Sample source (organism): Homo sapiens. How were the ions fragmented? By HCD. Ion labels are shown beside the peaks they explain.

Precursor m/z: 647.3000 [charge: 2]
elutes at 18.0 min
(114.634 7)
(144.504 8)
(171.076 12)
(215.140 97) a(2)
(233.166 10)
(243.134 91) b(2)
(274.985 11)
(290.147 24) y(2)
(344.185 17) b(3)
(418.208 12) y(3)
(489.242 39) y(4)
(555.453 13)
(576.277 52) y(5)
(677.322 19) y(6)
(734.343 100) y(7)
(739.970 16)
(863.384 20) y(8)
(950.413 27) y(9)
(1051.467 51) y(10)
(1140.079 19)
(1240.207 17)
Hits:
1. LETSEGTSAQRD (prob. 0.99)
Calculated mass: 1292.5844 Da | Precursor error: +0.8 ppm | Backbone bonds with an ion: 9 of 11 | From protein: Tubulinyl-Tyr carboxypeptidase 1 (VASH1, Q7L8A9) | Organism: Homo sapiens | Order not shown by the fragments: L1-E2, R11-D12